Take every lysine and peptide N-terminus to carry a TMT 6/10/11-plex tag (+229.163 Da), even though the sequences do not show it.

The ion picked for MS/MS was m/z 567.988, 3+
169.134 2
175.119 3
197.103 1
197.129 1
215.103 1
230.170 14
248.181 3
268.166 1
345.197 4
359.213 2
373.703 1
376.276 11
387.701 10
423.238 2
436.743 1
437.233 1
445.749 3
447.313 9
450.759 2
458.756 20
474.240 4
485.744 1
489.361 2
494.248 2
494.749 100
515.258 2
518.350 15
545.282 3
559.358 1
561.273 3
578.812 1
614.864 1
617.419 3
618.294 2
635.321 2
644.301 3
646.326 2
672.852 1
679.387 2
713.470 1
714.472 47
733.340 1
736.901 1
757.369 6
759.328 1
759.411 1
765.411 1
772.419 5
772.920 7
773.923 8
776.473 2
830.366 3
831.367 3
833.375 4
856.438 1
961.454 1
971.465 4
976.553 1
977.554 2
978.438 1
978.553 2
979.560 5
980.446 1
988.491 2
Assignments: 494.749 [b7²⁺]; 714.472 [y5]; 518.350 [y3]; 230.170 [tag ion]; 376.276 [y1]; 387.701 [b5²⁺]; 447.313 [y2]; 757.369 [b5-NH3]; 345.197 [b1]; 971.465 [b7-NH3]; 474.240 [b2]; 617.419 [y4]; 561.273 [b3]; 618.294 [b4]; 679.387 [y11²⁺]; 988.491 [b7]; 169.134 [PV-CO internal]; 614.864 [y10²⁺]; 268.166 [PVA internal]; 437.233 [b6²⁺]; 197.129 [PV internal]; 485.744 [b7-H2O²⁺]; 856.438 [b6-NH3]; 215.103 [VD internal]
Candidate sequences:
1. DESGRVDPVAAK [99%]
Chemical formula: C67[13C]8H126N18[15N]2O24
Calculated mass: 1700.9463 Da
Share of listed intensity explained: 69%
Backbone bonds with an ion: 11 of 11
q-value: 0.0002
Organism: Drosophila melanogaster
Precursor neutral mass: 1700.942 Da

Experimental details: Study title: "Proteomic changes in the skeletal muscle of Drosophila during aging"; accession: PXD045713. The sample was sourced from Drosophila melanogaster. Sample conditions: run type: fraction series; strain: w1118; material: thorax (skeletal muscle), male; mixed conditions: age 1 week and 8 weeks; fraction: 1. Enzymatic digestion was performed using trypsin. Fragment spectra were generated by HCD and measured on Orbitrap Fusion.